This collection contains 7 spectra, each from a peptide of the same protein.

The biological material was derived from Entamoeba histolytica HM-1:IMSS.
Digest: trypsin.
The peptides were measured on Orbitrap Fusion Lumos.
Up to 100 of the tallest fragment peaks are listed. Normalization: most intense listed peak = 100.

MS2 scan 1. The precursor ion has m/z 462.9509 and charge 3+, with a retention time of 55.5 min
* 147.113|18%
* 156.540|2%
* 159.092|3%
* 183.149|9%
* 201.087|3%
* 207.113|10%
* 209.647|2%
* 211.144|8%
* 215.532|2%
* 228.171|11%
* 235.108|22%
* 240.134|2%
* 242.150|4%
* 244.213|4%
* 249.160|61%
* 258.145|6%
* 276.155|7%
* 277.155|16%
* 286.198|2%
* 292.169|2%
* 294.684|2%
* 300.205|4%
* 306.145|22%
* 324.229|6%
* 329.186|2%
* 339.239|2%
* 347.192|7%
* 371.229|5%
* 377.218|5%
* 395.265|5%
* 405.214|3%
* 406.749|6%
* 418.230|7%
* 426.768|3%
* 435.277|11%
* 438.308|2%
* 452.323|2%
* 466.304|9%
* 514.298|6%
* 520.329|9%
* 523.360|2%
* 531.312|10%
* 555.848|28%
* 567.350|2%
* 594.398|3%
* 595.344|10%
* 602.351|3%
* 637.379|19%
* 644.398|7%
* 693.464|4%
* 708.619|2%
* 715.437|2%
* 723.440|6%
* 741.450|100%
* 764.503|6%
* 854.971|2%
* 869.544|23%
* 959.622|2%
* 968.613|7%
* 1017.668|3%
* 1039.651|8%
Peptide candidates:
1) IYAAVKPLLAAEK | 0.99
What each peak is: {"147.113": "y1", "276.155": "y2", "347.192": "y3", "418.230": "y4", "531.312": "y5", "644.398": "y6", "741.450": "y7", "371.229": "y7++", "869.544": "y8", "435.277": "y8++", "968.613": "y9", "1039.651": "y10", "520.329": "y10++", "555.848": "y11++", "637.379": "y12++", "277.155": "b2", "258.145": "y2-H2O", "329.186": "y3-H2O", "723.440": "y7-H2O", "249.160": "a2", "183.149": "int(PL-CO)", "201.087": "int(AE)", "207.113": "int(YA-CO)", "211.144": "int(PL)", "228.171": "int(VK)", "235.108": "int(YA)", "242.150": "int(AAV)", "306.145": "int(YAA)", "324.229": "int(PLL)", "339.239": "int(KPL)", "395.265": "int(PLLA)", "405.214": "int(YAAV)", "438.308": "int(VKPL)", "452.323": "int(KPLL)", "466.304": "int(PLLAA)", "595.344": "int(PLLAAE)"}

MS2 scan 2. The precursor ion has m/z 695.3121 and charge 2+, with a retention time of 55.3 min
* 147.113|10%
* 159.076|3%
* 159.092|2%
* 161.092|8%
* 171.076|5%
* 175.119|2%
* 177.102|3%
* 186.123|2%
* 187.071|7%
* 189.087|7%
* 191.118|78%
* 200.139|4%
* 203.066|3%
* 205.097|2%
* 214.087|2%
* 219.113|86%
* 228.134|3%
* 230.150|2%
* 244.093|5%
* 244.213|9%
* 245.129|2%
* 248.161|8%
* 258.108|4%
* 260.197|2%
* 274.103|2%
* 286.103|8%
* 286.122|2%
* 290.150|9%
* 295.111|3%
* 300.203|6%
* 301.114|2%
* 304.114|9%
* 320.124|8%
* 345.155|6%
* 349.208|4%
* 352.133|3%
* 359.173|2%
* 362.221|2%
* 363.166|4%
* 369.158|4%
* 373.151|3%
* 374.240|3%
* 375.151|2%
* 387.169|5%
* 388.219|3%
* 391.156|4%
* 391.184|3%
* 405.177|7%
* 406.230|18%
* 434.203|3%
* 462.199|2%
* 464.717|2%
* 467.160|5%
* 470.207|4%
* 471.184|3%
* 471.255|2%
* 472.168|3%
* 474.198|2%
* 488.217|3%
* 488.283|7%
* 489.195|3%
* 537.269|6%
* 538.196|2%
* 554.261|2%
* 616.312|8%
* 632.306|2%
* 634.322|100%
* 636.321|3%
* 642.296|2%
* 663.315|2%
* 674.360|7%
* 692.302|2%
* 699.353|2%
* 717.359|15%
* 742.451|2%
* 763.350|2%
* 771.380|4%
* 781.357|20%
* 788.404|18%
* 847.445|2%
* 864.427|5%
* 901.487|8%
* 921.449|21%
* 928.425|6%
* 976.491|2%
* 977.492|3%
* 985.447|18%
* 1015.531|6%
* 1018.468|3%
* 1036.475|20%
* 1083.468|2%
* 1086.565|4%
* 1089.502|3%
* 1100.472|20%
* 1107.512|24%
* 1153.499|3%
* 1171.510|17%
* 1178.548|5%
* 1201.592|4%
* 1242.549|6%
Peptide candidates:
1) FAADGFM(ox)PMGTTK | 0.99
What each peak is: {"147.113": "y1", "248.161": "y2", "349.208": "y3", "406.230": "y4", "537.269": "y5", "634.322": "y6", "781.357": "y7", "391.184": "y7++", "928.425": "y8", "464.717": "y8++", "985.447": "y9", "1100.472": "y10", "1171.510": "y11", "1242.549": "y12", "219.113": "b2", "290.150": "b3", "405.177": "b4", "462.199": "b5", "230.150": "y2-H2O", "388.219": "y4-H2O", "616.312": "y6-H2O", "717.359": "y7-CH4SO", "763.350": "y7-H2O", "864.427": "y8-CH4SO", "921.449": "y9-CH4SO", "1036.475": "y10-CH4SO", "1107.512": "y11-CH4SO", "1153.499": "y11-H2O", "1178.548": "y12-CH4SO", "387.169": "b4-H2O", "692.302": "b7-CH4SO", "191.118": "a2", "434.203": "a5", "663.315": "prec-CH4SO++", "159.076": "int(GT)", "177.102": "int(GF-CO)", "187.071": "int(AD)", "205.097": "int(GF)", "244.093": "int(ADG)", "258.108": "int(AAD)", "286.122": "int(PMG)", "295.111": "int(FM(ox))", "320.124": "int(DGF)", "352.133": "int(GFM(ox))", "467.160": "int(DGFM(ox))", "488.217": "int(PMGTT)"}

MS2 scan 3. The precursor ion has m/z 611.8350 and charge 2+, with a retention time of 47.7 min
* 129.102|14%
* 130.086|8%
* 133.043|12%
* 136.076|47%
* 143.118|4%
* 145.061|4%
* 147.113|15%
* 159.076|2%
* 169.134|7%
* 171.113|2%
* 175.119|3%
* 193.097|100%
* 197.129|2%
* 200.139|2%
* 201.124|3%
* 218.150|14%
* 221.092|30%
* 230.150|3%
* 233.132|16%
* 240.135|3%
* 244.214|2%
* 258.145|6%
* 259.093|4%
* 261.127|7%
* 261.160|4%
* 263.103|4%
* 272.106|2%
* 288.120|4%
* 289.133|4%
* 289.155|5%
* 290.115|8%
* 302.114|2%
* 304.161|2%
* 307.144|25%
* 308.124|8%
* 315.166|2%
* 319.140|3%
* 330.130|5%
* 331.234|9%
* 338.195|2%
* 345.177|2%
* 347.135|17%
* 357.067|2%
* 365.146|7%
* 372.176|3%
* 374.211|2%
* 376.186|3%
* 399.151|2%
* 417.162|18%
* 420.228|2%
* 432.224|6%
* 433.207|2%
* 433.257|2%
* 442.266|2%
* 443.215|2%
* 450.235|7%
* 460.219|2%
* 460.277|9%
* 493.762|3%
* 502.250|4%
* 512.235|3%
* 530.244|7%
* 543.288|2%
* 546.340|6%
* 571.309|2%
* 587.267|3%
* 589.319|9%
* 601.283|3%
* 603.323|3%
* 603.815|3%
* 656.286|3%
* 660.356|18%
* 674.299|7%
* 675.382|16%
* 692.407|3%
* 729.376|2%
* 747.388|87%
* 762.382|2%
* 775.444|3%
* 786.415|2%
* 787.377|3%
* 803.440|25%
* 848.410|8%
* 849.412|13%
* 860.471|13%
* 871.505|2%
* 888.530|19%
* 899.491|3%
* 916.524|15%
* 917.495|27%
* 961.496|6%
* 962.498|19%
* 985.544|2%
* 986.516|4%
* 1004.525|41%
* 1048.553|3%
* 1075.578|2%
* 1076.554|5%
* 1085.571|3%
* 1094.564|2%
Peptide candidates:
1) RLYLEQIC(cam)K | 0.99
What each peak is: {"147.113": "y1", "307.144": "y2", "420.228": "y3", "433.257": "b3", "546.340": "b4", "675.382": "b5", "338.195": "b5++", "803.440": "b6", "916.524": "b7", "1076.554": "b8", "129.102": "y1-H2O", "130.086": "y1-NH3", "289.133": "y2-H2O", "290.115": "y2-NH3", "1048.553": "y8-H2O", "786.415": "b6-NH3", "899.491": "b7-NH3", "775.444": "a6", "888.530": "a7", "603.323": "prec-NH3++", "133.043": "immonium C(cam)", "136.076": "immonium Y"}
Likely co-fragmented peptide: GYSGISAEEIAK/2 at m/z 612.81, with y2 218.150, b2 221.092, b3 308.124, y3 331.234, b4 365.146, y4 460.277, y5 589.319, y6 660.356, y7 747.388, y8 860.471, y9 917.495, y10 1004.525

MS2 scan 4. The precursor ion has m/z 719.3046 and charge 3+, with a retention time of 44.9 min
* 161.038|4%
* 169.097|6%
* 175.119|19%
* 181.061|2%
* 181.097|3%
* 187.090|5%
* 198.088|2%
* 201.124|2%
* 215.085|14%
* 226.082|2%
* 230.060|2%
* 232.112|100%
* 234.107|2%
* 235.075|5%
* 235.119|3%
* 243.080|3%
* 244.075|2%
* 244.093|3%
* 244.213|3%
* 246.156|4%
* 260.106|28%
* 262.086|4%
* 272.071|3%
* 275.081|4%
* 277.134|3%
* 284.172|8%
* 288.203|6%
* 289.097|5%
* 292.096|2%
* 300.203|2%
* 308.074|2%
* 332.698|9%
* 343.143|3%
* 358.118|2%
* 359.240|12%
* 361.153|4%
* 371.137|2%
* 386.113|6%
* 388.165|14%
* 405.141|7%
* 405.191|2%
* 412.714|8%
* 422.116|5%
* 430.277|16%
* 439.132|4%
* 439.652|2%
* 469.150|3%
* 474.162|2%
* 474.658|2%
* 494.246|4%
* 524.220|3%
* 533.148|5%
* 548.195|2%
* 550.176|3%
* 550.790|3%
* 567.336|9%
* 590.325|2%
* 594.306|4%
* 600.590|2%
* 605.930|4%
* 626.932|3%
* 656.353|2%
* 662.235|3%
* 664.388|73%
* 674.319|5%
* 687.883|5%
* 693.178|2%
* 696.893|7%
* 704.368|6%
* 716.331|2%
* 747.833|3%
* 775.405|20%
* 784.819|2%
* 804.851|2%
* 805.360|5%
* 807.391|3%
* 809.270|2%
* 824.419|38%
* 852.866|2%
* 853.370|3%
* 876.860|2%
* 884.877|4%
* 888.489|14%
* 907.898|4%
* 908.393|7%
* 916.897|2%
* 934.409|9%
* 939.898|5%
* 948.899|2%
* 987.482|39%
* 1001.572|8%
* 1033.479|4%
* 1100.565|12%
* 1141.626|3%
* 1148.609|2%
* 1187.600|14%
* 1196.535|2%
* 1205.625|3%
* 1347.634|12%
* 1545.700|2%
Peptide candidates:
1) C(cam)VQC(cam)NM(ox)C(cam)SLYC(cam)PHAAIR | 0.99
What each peak is: {"175.119": "y1", "288.203": "y2", "359.240": "y3", "430.277": "y4", "567.336": "y5", "284.172": "y5++", "664.388": "y6", "332.698": "y6++", "824.419": "y7", "412.714": "y7++", "987.482": "y8", "494.246": "y8++", "1100.565": "y9", "550.790": "y9++", "1187.600": "y10", "594.306": "y10++", "1347.634": "y11", "674.319": "y11++", "747.833": "y12++", "804.851": "y13++", "884.877": "y14++", "948.899": "y15++", "260.106": "b2", "388.165": "b3", "548.195": "b4", "662.235": "b5", "809.270": "b6", "807.391": "y7-NH3", "916.897": "y15-CH4SO++", "939.898": "y15-H2O++", "371.137": "b3-NH3", "232.112": "a2", "201.124": "int(SL)", "235.119": "int(PH)", "262.086": "int(NM(ox))", "275.081": "int(C(cam)N)", "289.097": "int(QC(cam))", "308.074": "int(M(ox)C(cam))", "343.143": "int(C(cam)SL-H2O)", "361.153": "int(C(cam)SL)", "422.116": "int(C(cam)NM(ox))", "524.220": "int(C(cam)SLY)", "550.176": "int(QC(cam)NM(ox))"}

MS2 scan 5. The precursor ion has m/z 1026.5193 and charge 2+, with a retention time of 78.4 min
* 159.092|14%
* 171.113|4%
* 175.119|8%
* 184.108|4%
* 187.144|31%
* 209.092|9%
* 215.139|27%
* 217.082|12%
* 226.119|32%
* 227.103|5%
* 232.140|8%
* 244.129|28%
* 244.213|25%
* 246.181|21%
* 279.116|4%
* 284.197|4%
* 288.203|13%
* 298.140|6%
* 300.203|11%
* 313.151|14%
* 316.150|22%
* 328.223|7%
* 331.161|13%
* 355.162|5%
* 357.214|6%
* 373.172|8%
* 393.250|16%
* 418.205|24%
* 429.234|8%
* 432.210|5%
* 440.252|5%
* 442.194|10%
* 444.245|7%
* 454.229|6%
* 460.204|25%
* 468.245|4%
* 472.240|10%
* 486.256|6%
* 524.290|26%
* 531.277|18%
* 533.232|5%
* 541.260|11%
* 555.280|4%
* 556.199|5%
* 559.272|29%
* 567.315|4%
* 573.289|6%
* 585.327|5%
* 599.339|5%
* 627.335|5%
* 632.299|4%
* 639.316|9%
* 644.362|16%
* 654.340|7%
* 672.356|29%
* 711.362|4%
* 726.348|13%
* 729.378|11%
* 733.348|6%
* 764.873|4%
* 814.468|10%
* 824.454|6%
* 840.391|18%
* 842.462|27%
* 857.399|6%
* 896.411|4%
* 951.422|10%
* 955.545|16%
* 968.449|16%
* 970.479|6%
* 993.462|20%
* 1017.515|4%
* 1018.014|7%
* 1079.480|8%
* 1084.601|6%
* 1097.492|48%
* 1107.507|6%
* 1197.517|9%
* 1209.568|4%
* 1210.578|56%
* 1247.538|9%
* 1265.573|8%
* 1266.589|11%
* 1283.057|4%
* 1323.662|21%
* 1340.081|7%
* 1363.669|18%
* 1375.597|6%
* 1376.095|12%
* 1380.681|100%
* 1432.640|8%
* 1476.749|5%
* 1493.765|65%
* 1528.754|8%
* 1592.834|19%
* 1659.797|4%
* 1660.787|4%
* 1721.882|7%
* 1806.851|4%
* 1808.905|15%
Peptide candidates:
1) DKSEVLGLIEQNSDMFVK | 0.99
What each peak is: {"246.181": "y2", "393.250": "y3", "524.290": "y4", "639.316": "y5", "726.348": "y6", "840.391": "y7", "968.449": "y8", "1097.492": "y9", "1210.578": "y10", "1323.662": "y11", "1380.681": "y12", "1493.765": "y13", "1592.834": "y14", "1721.882": "y15", "1808.905": "y16", "244.129": "b2", "331.161": "b3", "460.204": "b4", "559.272": "b5", "672.356": "b6", "729.378": "b7", "842.462": "b8", "955.545": "b9", "1528.754": "b14", "764.873": "b14++", "1659.797": "b15", "1806.851": "b16", "951.422": "y8-NH3", "1079.480": "y9-H2O", "1476.749": "y13-NH3", "226.119": "b2-H2O", "227.103": "b2-NH3", "313.151": "b3-H2O", "442.194": "b4-H2O", "541.260": "b5-H2O", "654.340": "b6-H2O", "711.362": "b7-H2O", "824.454": "b8-H2O", "432.210": "a4", "531.277": "a5", "644.362": "a6", "814.468": "a8", "1017.515": "prec-H2O++", "1018.014": "prec-NH3++", "171.113": "int(LG)", "217.082": "int(SE)", "279.116": "int(MF)", "284.197": "int(LGL)", "298.140": "int(SEV-H2O)", "316.150": "int(SEV)", "429.234": "int(SEVL)", "444.245": "int(KSEV)", "1660.787": "b15 isotope"}

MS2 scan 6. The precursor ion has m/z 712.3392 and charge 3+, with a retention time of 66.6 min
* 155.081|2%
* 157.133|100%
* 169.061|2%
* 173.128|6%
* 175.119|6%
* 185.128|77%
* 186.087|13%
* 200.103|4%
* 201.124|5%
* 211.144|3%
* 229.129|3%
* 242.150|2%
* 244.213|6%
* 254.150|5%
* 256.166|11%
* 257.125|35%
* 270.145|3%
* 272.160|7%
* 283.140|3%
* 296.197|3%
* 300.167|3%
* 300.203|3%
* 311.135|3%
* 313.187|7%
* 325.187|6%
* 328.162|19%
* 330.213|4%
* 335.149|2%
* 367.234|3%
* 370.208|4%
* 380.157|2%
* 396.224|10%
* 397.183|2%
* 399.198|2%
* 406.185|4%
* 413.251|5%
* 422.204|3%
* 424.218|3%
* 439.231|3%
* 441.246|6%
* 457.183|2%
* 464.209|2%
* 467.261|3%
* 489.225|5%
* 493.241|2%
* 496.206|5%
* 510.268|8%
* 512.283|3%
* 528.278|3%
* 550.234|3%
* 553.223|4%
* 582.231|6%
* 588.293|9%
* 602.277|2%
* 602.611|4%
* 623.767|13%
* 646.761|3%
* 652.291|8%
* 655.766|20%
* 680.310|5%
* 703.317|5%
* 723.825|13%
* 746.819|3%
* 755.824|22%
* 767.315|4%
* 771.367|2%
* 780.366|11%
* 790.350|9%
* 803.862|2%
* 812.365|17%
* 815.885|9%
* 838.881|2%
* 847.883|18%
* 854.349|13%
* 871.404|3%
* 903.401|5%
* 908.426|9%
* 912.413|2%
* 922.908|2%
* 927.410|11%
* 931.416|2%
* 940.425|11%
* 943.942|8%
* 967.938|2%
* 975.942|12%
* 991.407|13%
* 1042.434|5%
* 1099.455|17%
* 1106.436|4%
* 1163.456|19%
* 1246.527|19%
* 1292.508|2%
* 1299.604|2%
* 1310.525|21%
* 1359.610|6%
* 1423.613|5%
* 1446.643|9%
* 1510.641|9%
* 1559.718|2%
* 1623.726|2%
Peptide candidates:
1) ALAGQALSIFGDHSDVM(ox)AC(cam)R | 0.99
What each peak is: {"175.119": "y1", "335.149": "y2", "406.185": "y3", "553.223": "y4", "652.291": "y5", "767.315": "y6", "854.349": "y7", "991.407": "y8", "496.206": "y8++", "1106.436": "y9", "1163.456": "y10", "582.231": "y10++", "1310.525": "y11", "655.766": "y11++", "1423.613": "y12", "1510.641": "y13", "755.824": "y13++", "1623.726": "y14", "812.365": "y14++", "847.883": "y15++", "940.425": "y17++", "975.942": "y18++", "185.128": "b2", "256.166": "b3", "313.187": "b4", "441.246": "b5", "512.283": "b6", "489.225": "y4-CH4SO", "588.293": "y5-CH4SO", "703.317": "y6-CH4SO", "790.350": "y7-CH4SO", "927.410": "y8-CH4SO", "464.209": "y8-CH4SO++", "1042.434": "y9-CH4SO", "1099.455": "y10-CH4SO", "550.234": "y10-CH4SO++", "1246.527": "y11-CH4SO", "1292.508": "y11-H2O", "623.767": "y11-CH4SO++", "646.761": "y11-H2O++", "1359.610": "y12-CH4SO", "1446.643": "y13-CH4SO", "723.825": "y13-CH4SO++", "746.819": "y13-H2O++", "1559.718": "y14-CH4SO", "780.366": "y14-CH4SO++", "815.885": "y15-CH4SO++", "838.881": "y15-H2O++", "903.401": "y16-NH3++", "908.426": "y17-CH4SO++", "931.416": "y17-H2O++", "943.942": "y18-CH4SO++", "424.218": "b5-NH3", "157.133": "a2", "413.251": "a5", "173.128": "int(LS-CO)", "186.087": "int(GQ)", "200.103": "int(QA)", "201.124": "int(LS)", "242.150": "int(LAG)", "254.150": "int(ALS-H2O)", "257.125": "int(AGQ)", "272.160": "int(ALS)", "328.162": "int(AGQA)", "370.208": "int(LAGQ)", "457.183": "int(FGDH)"}

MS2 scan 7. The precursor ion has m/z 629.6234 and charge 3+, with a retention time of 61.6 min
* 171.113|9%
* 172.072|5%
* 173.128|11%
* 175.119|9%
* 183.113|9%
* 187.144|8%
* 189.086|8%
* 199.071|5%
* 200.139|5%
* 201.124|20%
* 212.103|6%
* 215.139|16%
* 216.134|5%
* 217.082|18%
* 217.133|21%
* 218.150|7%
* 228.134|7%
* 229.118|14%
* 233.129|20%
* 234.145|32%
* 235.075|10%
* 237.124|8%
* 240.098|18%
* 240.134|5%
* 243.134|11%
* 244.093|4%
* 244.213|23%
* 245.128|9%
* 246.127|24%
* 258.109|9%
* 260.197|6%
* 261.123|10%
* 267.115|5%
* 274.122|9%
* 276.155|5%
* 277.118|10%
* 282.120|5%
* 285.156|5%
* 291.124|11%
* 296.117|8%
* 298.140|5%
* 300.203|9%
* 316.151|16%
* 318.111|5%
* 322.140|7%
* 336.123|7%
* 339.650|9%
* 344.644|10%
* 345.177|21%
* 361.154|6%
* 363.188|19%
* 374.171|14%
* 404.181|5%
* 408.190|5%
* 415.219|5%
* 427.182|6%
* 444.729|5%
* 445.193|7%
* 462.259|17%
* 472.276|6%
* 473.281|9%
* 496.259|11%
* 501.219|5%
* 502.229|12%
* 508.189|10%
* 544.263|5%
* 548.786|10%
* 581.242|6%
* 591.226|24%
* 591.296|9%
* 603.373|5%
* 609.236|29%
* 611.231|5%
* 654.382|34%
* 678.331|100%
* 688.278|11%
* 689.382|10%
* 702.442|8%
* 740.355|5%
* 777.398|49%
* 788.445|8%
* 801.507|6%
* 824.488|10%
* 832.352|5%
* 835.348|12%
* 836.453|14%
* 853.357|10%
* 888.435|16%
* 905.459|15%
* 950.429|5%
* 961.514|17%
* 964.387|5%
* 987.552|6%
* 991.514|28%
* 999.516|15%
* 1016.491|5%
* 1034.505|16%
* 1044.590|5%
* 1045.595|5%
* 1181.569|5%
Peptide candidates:
1) C(cam)LSM(ox)TPFEQVSEVESK | 0.99
What each peak is: {"234.145": "y2", "363.188": "y3", "462.259": "y4", "591.296": "y5", "678.331": "y6", "777.398": "y7", "905.459": "y8", "1034.505": "y9", "1181.569": "y10", "274.122": "b2", "361.154": "b3", "508.189": "b4", "609.236": "b5", "853.357": "b7", "216.134": "y2-H2O", "345.177": "y3-H2O", "888.435": "y8-NH3", "1016.491": "y9-H2O", "591.226": "b5-H2O", "688.278": "b6-H2O", "835.348": "b7-H2O", "964.387": "b8-H2O", "246.127": "a2", "581.242": "a5", "298.140": "int(VSE-H2O)", "316.151": "int(VSE)", "318.111": "int(SM(ox)T-H2O)", "336.123": "int(SM(ox)T)", "374.171": "int(PFE)", "415.219": "int(VSEV)", "445.193": "int(SEVE)", "502.229": "int(PFEQ)"}

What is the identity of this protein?
pyruvate dehydrogenase (NADP(+)) (EHI_051060, C4LTX6).

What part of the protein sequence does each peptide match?
ALAGQALSIFGDHSDVMACR (111-130), FAADGFMPMGTTK (653-665), CVQCNMCSLYCPHAAIR (683-699), CLSMTPFEQVSEVESK (752-767), RLYLEQICK (878-886), IYAAVKPLLAAEK (918-930), DKSEVLGLIEQNSDMFVK (931-948).

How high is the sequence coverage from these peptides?
106 of 1162 amino acid residues (9%).